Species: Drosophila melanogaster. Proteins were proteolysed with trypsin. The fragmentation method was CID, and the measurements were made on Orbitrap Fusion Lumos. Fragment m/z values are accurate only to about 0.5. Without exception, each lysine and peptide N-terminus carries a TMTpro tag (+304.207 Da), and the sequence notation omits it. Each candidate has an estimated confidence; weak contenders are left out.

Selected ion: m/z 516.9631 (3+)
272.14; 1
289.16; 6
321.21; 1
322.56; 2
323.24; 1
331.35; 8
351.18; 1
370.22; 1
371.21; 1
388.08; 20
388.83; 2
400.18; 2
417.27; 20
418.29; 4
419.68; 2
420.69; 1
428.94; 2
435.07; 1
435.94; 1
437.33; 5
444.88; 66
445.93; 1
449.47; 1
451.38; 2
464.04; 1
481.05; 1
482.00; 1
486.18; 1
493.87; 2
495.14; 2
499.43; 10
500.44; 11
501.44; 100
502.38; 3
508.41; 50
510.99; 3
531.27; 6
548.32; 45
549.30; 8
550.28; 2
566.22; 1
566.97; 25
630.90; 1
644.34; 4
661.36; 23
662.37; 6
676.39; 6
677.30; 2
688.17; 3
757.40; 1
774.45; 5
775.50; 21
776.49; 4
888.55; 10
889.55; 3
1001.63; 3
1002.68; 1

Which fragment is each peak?
289.16 [y2 +NR], 417.27 [y3 +Q], 548.32 [y4 +M], 661.36 [y5 +L], 331.35 [y5 2+], 774.45 [y6 +L], 388.08 [y6 2+], 437.33 [y7 2+ +V], 676.39 [b3 +ELE], 775.50 [b4 +V], 888.55 [b5 +L], 444.88 [b5 2+], 1001.63 [b6 +L], 501.44 [b6 2+], 566.97 [b7 2+ +M], 688.17 [b9 2+ +QN], 400.18 [y3-NH3], 531.27 [y4-NH3], 644.34 [y5-NH3], 510.99 [precursor-H2O 3+], 418.29 [y3 isotope], 549.30 [y4 isotope], 662.37 [y5 isotope], 677.30 [b3 isotope], 776.49 [b4 isotope], 889.55 [b5 isotope]

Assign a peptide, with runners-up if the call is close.
ELEVLLMQNR - secure, 99%